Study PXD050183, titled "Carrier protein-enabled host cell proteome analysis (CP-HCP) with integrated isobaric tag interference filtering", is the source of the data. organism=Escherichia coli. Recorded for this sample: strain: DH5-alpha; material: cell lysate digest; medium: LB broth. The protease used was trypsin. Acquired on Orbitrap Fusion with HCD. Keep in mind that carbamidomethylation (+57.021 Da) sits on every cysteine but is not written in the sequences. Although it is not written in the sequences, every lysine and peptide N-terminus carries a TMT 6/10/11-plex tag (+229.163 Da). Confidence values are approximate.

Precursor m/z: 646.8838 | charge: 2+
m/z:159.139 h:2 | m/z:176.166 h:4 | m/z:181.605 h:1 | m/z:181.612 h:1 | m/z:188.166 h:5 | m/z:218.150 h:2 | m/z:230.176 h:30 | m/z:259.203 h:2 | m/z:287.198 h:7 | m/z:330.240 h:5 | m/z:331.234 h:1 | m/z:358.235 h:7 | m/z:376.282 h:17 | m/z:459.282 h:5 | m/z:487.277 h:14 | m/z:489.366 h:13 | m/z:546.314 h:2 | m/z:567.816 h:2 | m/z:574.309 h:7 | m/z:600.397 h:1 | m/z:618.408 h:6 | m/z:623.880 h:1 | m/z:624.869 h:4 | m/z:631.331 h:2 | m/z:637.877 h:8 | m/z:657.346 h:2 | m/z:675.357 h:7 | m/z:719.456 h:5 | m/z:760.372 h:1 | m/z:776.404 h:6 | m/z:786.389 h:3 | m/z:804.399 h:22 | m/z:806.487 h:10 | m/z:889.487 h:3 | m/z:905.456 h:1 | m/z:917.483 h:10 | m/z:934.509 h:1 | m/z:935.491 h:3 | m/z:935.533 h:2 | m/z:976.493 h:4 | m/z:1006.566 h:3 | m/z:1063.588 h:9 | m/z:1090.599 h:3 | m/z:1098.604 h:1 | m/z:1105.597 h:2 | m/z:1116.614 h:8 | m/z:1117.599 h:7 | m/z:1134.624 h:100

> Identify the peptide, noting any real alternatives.
* GAESTELK, probability 99%

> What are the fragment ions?
ion	m/z
b6	804.399
y1	376.282
b3	487.277
y2	489.366
b7	917.483
y5	806.487
parent-H2O^2	637.877
b2	358.235
b5	675.357
b4	574.309
b1	287.198
a6	776.404
y3	618.408
a2	330.240
a3	459.282
y4	719.456
y7	1006.566
a7	889.487
b6-H2O	786.389
a4	546.314
y6	935.533
b5-H2O	657.346
a1	259.203
y3-H2O	600.397

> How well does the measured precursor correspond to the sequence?
The calculated m/z is 646.8767, so the error is +10.9 ppm.